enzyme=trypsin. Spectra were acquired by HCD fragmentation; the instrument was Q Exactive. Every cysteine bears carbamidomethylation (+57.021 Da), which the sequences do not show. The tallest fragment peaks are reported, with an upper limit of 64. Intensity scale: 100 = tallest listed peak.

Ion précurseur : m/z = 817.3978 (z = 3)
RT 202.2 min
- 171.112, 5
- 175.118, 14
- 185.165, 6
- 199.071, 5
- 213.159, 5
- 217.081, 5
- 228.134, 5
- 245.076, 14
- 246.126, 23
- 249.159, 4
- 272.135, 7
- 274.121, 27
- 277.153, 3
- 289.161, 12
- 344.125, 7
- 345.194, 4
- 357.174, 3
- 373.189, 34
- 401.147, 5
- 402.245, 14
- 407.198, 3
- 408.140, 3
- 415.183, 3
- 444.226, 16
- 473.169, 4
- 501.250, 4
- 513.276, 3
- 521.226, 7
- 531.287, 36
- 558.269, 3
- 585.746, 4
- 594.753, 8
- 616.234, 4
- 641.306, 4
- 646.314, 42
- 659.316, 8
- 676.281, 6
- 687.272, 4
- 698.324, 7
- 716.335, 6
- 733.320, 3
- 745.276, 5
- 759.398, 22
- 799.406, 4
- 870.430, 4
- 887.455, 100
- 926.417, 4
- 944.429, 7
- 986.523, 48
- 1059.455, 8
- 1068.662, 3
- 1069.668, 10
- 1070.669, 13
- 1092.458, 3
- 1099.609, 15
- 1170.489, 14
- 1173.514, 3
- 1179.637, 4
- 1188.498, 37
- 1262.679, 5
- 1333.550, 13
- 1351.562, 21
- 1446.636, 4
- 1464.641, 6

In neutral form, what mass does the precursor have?
Mass (neutral) 2449.172 Da, computed as (m/z − 1.00728) × 3.

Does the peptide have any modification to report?
No, nothing to report.

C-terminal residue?
R = arginine.

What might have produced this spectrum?
CLVAGGTGPMDEYLVAGIDEINR
Confidence: confident, 99%

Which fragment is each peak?
int(VA) (171.112); y1 (175.118); int(LV-CO) (185.165); int(LV) (213.159); int(DE-CO) (217.081); int(IN) (228.134); int(DE) (245.076); a2 (246.126); int(YL-CO) (249.159); y2-NH3 (272.135); b2 (274.121); int(YL) (277.153); y2 (289.161); int(PMD) (344.125); a3 (345.194); int(EIN) (357.174); b3 (373.189); int(GPMD) (401.147); y3 (402.245); int(DEY) (408.140); int(GIDE) (415.183); b4 (444.226); int(PMDE) (473.169); b5 (501.250); y4-H2O (513.276); int(DEYL) (521.226); y4 (531.287); b6 (558.269); b7-H2O (641.306); y5 (646.314); b7 (659.316); b8-H2O (698.324); b8 (716.335); y6 (759.398); y8-NH3 (870.430); y8 (887.455); b10-H2O (926.417); b10 (944.429); y9 (986.523); b11 (1059.455); y10 (1099.609); b12-H2O (1170.489); b12 (1188.498); y11 (1262.679); b13-H2O (1333.550); b13 (1351.562); b14-H2O (1446.636); b14 (1464.641)

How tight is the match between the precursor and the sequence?
Error in ppm: +4.0 (calculated m/z 817.3945).